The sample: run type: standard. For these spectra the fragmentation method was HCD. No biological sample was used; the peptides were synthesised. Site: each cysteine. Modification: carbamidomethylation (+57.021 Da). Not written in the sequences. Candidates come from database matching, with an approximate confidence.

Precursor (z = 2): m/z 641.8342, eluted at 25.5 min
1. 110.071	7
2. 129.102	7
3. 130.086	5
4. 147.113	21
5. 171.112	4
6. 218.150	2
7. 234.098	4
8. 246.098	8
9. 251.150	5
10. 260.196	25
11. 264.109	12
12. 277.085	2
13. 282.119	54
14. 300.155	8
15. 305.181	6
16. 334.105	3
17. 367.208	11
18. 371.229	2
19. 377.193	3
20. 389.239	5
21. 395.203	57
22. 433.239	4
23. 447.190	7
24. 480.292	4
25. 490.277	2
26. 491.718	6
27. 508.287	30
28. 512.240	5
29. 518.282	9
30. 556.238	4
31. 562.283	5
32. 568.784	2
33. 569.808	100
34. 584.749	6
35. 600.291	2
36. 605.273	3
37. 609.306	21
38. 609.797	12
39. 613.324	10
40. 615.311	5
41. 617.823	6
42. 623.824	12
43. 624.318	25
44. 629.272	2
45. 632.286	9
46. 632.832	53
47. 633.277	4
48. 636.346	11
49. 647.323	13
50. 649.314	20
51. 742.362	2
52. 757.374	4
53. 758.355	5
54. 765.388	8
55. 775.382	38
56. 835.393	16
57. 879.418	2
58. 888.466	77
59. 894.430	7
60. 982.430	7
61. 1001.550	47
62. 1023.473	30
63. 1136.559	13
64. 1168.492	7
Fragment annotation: y1+ = 147.11 | y2+ = 260.20 | y3+ = 389.24 | y4+ = 518.28 | y5+ = 647.32 | y6+ = 775.38 | y7+ = 888.47 | y8+ = 1001.55 | y9++ = 569.81 | y10++ = 613.32 | b3+ = 282.12 | b4+ = 395.20 | b5+ = 508.29 | b6+ = 636.35 | b7+ = 765.39 | b8+ = 894.43 | b9+ = 1023.47 | b9++ = 512.24 | b10+ = 1136.56 | b10++ = 568.78 | y1-H2O+ = 129.10 | y1-NH3+ = 130.09 | y3-H2O+ = 371.23 | y6-H2O+ = 757.37 | y6-NH3+ = 758.36 | b3-H2O+ = 264.11 | b4-H2O+ = 377.19 | b5-H2O+ = 490.28 | a4+ = 367.21 | a5+ = 480.29 | precursor-H2O++ = 632.83 | HL internal = 251.15 | imm. H = 110.07
Candidates:
1) GSHLIQEEEIK | 99%
PTMs: none | Molecular formula: C55H91N15O20 | Calculated mass: 1281.6565 Da | Bond coverage: 10 of 10 | Observed mass: 1281.654 Da | Residues the ladder does not order: none